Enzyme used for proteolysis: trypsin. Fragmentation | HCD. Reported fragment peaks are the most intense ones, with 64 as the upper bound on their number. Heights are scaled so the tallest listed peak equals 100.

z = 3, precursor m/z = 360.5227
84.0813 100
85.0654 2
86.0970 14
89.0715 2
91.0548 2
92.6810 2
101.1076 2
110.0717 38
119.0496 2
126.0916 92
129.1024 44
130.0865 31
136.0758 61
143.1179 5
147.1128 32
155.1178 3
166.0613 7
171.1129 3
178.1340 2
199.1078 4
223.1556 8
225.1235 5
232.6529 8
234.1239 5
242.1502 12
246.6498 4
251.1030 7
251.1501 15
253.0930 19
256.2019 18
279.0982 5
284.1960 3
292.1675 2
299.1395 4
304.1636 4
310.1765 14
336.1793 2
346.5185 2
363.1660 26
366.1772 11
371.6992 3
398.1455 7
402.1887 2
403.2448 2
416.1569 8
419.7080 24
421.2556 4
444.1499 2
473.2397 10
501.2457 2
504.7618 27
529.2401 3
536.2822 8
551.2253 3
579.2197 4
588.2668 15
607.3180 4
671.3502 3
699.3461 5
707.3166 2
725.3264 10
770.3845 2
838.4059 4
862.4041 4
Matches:
- (ac)-AKLHDYYK | 90%
- AK(ac)LHDYYK | 5%
Modifications: acetylation on the N-terminus | Chemical formula: C51H74N12O14 | Bonds covered: 6 of 7 | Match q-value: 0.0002
Interpreted peaks, taking the likeliest candidate:
mz,ion
84.0813,K-NH3 immonium
86.0970,L/I immonium
101.1076,K immonium
110.0717,H immonium
129.1024,y1-H2O
130.0865,y1-NH3
136.0758,Y immonium
147.1128,y1
223.1556,internal LH-CO
225.1235,b2-NH3
242.1502,b2
246.6498,b4(2+)
251.1030,internal DY-CO
251.1501,internal LH
253.0930,internal HD
279.0982,internal DY
292.1675,y2-H2O
304.1636,b5(2+)
310.1765,y2
363.1660,y5(2+)
366.1772,internal LHD
416.1569,internal HDY
419.7080,y6(2+)
473.2397,y3
529.2401,internal LHDY
579.2197,internal HDYY
588.2668,y4
607.3180,b5
707.3166,y5-H2O
725.3264,y5
770.3845,b6
838.4059,y6